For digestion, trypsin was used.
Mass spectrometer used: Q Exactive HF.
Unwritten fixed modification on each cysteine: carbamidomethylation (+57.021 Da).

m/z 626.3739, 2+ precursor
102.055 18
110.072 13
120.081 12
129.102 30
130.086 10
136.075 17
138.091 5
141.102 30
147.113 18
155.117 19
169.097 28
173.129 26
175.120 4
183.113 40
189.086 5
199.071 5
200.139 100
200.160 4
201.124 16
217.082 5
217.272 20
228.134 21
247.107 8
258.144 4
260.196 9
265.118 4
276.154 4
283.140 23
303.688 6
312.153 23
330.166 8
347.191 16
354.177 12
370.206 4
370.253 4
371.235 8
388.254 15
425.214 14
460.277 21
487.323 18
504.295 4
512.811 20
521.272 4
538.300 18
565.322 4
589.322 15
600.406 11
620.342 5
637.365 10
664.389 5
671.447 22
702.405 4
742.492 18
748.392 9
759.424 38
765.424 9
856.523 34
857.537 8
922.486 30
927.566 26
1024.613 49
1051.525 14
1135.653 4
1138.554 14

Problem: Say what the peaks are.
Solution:
200.139 → a2
1024.613 → y10
856.523 → y8
129.102 → y1-H2O
927.566 → y9
283.140 → PAN internal
671.447 → y6
228.134 → b2
512.811 → y10++
147.113 → y1
487.323 → y4
538.300 → PANAAL internal
388.254 → y3
425.214 → PANAA internal
354.177 → PANA internal
600.406 → y5
130.086 → y1-NH3
260.196 → y2
765.424 → b8
748.392 → b8-NH3
370.206 → NAAL internal
504.295 → y10-NH3++

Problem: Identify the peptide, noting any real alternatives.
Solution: NLPANAALVQLK (confidence 99%)

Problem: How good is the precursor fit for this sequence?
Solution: The theoretical m/z is 626.3746, which gives an error of -1.1 ppm.

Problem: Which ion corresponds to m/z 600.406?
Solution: m/z 600.406 = y5; the last 5 residues (LVQLK), charge 1+.

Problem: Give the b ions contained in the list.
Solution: b2 and b8.

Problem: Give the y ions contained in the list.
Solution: y1, y2, y3, y4, y5, y6, y8, y9 and y10.